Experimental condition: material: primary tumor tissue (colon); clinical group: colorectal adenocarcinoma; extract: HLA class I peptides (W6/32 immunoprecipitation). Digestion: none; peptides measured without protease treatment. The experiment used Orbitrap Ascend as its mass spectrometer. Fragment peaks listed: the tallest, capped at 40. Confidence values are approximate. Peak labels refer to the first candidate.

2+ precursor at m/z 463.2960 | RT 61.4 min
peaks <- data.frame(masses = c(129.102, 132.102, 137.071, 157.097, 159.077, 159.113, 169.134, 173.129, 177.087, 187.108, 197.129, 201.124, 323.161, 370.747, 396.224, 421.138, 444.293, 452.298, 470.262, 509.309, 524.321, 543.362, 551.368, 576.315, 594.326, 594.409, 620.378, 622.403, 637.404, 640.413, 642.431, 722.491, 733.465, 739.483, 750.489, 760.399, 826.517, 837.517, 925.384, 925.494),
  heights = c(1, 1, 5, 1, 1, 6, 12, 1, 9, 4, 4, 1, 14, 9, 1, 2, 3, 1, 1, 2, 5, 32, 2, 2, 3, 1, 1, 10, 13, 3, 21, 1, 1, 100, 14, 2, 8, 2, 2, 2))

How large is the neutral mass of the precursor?
Neutral mass = 2 × (m/z − 1.00728) = 924.577 Da.

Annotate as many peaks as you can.
444.293 y4
543.362 y5
642.431 y6
739.483 y7
826.517 y8
187.108 b2
159.113 a2
169.134 int. PV-CO
197.129 int. PV
452.298 int. PVVR
551.368 int. PVVRV
622.403 int. PVVRVA

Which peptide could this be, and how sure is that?
* VSPVVRVAV (0.99)